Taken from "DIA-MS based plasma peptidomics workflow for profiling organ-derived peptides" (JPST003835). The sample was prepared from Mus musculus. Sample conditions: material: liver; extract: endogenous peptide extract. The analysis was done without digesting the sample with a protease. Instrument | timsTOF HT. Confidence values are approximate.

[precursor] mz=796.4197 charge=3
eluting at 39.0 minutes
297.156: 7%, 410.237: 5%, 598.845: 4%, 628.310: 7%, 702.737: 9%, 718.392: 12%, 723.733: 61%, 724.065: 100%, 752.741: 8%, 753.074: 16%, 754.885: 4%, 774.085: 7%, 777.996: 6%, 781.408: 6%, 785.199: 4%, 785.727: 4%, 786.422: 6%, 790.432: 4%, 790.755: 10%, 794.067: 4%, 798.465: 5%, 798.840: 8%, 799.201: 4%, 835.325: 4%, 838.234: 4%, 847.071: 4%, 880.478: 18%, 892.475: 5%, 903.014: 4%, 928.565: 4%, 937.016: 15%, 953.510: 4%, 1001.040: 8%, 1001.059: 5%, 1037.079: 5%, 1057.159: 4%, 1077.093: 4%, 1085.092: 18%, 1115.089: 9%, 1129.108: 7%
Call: MSPAQLGTTIYKEFEKRKM(+15.99)L, probability 60%
Measured neutral mass: 2386.237 Da
Fragment assignments:
628.310	b6
723.733	y18^3
724.065	y18^3+i
752.741	y19^3
753.074	y19^3+i
790.755	parent-NH3^3
880.478	y14^2
937.016	y15^2
1001.040	y16^2
1085.092	y18^2